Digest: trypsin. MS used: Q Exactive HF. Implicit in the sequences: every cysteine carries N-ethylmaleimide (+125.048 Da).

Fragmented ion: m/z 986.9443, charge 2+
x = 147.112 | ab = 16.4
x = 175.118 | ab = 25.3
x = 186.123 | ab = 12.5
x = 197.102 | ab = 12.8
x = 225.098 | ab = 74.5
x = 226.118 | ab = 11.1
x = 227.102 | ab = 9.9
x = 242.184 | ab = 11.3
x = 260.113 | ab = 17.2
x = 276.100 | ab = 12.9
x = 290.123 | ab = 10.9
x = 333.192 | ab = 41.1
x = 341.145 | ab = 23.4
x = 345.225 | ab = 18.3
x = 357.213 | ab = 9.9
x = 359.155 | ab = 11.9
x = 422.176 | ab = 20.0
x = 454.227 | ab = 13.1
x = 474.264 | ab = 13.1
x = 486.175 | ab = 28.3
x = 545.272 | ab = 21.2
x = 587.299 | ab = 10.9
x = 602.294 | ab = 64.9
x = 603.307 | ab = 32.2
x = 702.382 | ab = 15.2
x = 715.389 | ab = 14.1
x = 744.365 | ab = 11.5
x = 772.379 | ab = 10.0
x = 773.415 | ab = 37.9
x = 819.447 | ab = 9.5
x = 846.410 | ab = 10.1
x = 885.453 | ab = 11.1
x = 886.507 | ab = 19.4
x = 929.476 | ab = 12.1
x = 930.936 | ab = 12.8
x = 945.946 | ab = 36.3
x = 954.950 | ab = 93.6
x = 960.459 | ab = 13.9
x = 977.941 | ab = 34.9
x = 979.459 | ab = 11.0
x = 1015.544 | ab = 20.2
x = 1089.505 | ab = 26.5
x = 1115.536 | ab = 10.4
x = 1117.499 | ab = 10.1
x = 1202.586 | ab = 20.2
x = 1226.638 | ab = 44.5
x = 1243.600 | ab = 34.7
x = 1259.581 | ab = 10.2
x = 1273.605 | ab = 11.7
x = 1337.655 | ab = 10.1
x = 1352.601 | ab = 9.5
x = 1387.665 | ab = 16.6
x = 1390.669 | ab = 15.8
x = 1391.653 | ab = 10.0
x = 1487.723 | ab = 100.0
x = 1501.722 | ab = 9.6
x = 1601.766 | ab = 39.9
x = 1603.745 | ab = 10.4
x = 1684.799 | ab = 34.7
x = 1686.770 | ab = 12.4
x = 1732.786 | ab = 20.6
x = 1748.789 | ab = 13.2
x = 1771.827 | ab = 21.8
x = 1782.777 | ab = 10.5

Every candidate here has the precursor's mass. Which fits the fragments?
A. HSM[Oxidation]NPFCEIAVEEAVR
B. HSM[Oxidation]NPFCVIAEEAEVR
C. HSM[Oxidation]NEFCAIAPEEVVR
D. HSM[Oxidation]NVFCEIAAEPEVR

A, sequence HSM[Oxidation]NPFCEIAVEEAVR. Matched b and y ions per candidate: 16 for A, 12 for B, 7 for C and 7 for D.

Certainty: 99%
Fragment ions:
| m/z | ion |
|---|---|
| 175.118 | y1+ |
| 197.102 | a2+ |
| 225.098 | b2+ |
| 345.225 | y3+ |
| 422.176 | b4-CH4SO+ |
| 474.264 | y4+ |
| 486.175 | b4+ |
| 603.307 | y5+ |
| 702.382 | y6+ |
| 744.365 | y12++ |
| 773.415 | y7+ |
| 886.507 | y8+ |
| 954.950 | prec-CH4SO++ |
| 977.941 | prec-H2O++ |
| 1015.544 | y9+ |
| 1243.600 | y10+ |
| 1390.669 | y11+ |
| 1487.723 | y12+ |
| 1601.766 | y13+ |
| 1684.799 | y14-CH4SO+ |
| 1748.789 | y14+ |
| 1771.827 | y15-CH4SO+ |